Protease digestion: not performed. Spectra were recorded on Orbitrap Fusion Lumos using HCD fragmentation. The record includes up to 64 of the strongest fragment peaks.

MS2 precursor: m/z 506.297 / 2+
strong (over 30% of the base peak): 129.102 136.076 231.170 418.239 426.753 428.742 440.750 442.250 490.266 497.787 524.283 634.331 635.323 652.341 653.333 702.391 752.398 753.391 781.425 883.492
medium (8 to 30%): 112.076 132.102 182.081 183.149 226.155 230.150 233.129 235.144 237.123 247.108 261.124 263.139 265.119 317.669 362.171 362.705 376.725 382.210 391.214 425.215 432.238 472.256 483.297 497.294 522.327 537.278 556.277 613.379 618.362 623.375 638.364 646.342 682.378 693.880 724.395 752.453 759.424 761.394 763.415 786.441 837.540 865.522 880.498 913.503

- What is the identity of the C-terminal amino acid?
  L/I, that is, leucine or isoleucine.

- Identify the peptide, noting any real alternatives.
  KPYTKYVL, probability 0.99

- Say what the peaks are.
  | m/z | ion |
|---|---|
| 883.492 | y7 |
| 752.398 | internal PYTKYV |
| 653.333 | internal PYTKY |
| 136.076 | immonium Y |
| 440.750 | b7++ |
| 781.425 | b6 |
| 497.787 | precursor-NH3++ |
| 490.266 | b4 |
| 442.250 | y7++ |
| 231.170 | y2 |
| 763.415 | b6-H2O |
| 618.362 | b5 |
| 432.238 | b7-NH3++ |
| 132.102 | y1 |
| 226.155 | b2 |
| 786.441 | y6 |
| 880.498 | b7 |
| 497.294 | precursor-H2O++ |
| 623.375 | y5 |
| 382.210 | b6-H2O++ |
| 391.214 | b6++ |
| 362.171 | internal PYT |
| 556.277 | internal YTKY |
| 522.327 | y4 |
| 472.256 | b4-H2O |
| 237.123 | b4-NH3++ |

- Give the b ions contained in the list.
  b2, b4, b5, b6 and b7.

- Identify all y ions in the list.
  y1, y2, y4, y5, y6 and y7.

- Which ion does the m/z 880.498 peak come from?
  m/z 880.498 is assigned as b7, that is, the first 7 residues (KPYTKYV), charge 1+.